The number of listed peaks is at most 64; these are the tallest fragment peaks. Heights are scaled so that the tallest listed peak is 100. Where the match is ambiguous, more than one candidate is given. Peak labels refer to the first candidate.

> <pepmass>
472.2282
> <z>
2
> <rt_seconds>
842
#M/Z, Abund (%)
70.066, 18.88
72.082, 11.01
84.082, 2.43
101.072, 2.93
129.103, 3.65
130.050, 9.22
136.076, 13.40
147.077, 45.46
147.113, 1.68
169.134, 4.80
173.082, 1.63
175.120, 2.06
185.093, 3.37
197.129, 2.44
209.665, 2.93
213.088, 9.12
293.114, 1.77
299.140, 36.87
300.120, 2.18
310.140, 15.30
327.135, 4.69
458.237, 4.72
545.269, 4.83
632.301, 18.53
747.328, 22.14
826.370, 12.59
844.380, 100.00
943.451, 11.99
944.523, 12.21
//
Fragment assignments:
immonium P	70.066
immonium V	72.082
a2	169.134
y1	175.120
PD-CO internal	185.093
b2	197.129
PD internal	213.088
PDS internal	300.120
y4	458.237
y5	545.269
y6	632.301
y7	747.328
y8-H2O	826.370
y8	844.380
precursor	943.451
Best candidate: VPDSSGPER
Posterior probability: 99%
Chemical formula: C38H62N12O16 | Explained intensity: 60% | Backbone bonds with an ion: 6 of 8 | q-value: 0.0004 | From protein: Heterogeneous nuclear ribonucleoprotein K (HNRNPK, P61978) | Location: 78-86 | Protein's organism: Homo sapiens | Order taken from the database: G6-E8

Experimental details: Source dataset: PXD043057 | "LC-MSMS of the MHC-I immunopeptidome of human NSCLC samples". Sample origin: Homo sapiens. No protease was added before measurement. MS instrument: orbitrap.